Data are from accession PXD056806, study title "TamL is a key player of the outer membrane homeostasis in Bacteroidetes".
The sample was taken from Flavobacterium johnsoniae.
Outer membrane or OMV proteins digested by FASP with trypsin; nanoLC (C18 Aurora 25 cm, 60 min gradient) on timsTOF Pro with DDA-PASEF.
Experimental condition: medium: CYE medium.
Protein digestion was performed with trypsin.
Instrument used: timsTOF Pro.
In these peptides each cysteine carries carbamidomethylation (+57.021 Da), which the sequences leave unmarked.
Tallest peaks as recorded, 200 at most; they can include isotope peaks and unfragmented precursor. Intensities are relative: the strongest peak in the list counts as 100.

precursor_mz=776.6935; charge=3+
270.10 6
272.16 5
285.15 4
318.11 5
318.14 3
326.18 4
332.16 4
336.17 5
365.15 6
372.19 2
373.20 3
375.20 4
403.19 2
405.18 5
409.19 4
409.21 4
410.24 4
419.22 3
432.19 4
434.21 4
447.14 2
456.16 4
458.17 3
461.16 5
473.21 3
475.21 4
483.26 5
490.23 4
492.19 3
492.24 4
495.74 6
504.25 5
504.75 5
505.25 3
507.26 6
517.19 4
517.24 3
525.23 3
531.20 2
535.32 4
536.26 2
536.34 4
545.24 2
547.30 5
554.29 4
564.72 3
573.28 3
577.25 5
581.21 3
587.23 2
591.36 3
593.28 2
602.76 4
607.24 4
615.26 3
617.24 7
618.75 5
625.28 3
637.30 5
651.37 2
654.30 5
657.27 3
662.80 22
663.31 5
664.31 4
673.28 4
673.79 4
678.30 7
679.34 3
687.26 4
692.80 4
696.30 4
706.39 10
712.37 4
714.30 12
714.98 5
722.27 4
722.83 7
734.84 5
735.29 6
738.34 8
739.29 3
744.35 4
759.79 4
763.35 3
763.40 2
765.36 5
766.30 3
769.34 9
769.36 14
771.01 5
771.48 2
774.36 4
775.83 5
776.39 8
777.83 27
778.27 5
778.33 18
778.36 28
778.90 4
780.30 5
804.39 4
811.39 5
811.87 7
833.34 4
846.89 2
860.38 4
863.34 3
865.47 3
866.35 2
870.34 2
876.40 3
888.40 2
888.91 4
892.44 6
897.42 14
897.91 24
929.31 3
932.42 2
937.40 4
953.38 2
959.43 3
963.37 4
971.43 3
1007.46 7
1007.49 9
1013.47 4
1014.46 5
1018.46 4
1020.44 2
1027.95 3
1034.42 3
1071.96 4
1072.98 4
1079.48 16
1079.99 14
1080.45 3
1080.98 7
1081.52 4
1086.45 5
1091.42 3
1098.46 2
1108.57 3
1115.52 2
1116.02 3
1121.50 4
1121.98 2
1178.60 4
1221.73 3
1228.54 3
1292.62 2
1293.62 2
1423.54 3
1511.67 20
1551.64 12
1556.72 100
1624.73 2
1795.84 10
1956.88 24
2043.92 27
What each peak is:
y(4)	535.32
y(6)	706.39
y(8)	892.44
y(9)	1007.49
y(9)++	504.25
y(12)	1292.62
y(15)++	811.39
y(16)++	846.89
y(17)++	897.42
y(18)	1956.88
y(19)	2043.92
y(20)++	1079.48
b(3)	285.15
b(4)	372.19
b(9)	937.40
y(7)-NH3	804.39
y(9)-NH3++	495.74
y(17)-H2O++	888.40
y(17)-NH3++	888.91
y(19)-H2O++	1013.47
b(5)-H2O	517.24
b(10)-H2O	1018.46
precursor-NH3+++	771.01
int NSY	365.15
y(9)++ iso1	504.75
y(9)++ iso2	505.25
y(17)++ iso1	897.91
y(20)++ iso1	1079.99
y(12) iso1	1293.62
Ranking:
* VANSYTADDVDAVDADGNPYKK (fairly high, 90%)
PTMs: none | Molecular formula: C99H150N26O39 | Calculated monoisotopic mass: 2327.0553 Da | Error: +1.4 ppm | Backbone bonds with an ion: 12 of 21 | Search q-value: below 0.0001 | Measured neutral mass: 2327.059 Da | Residues whose order the peaks leave open: V1-A2, D11-V13, A15-D16, G17-N18, P19-K22